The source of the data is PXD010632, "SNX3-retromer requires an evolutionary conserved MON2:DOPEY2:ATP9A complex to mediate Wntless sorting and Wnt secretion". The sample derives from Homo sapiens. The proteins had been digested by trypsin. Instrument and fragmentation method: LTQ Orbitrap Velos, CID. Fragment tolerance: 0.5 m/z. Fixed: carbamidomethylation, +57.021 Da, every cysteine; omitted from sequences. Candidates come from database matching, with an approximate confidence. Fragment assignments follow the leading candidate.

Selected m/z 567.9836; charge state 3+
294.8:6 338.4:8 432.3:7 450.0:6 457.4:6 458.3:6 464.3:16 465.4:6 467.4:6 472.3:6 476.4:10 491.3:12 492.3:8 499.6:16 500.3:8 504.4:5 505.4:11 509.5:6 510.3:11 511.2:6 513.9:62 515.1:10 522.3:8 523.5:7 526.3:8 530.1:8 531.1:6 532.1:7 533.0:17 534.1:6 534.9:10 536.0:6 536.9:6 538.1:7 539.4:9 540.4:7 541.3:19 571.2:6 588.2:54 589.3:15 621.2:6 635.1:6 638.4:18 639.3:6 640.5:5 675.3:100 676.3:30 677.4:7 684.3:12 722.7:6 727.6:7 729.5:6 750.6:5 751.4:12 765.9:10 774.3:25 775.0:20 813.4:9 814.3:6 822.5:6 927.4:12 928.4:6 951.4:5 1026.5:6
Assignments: 822.5 (y7) | 774.3 (b13²⁺) | 476.4 (b8²⁺ or y8²⁺) | 510.3 (y4 or b4) | 533.0 (y9²⁺ or b9²⁺) | 638.4 (y5 or b5) | 751.4 (y6 or b6) | 765.9 (b13-NH3²⁺ or b13-H2O²⁺)
Putative IDs:
1. R(+10)QSQQLEALQQQVK(+8), 0.98
Modified residues: a heavy SILAC label on R1 and a heavy SILAC label on K14; Elemental formula: C58[13C]12H122N18[15N]6O24; Calculated monoisotopic mass: 1700.9288 Da; Mass error: +0.1 ppm; Cleavages seen: 2 of 13; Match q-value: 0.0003; Protein match: Ankycorbin (RAI14, Q9P0K7); Organism: Homo sapiens; Observed mass: 1700.929 Da; Stretches of unproven order: R1-E7, A8-V13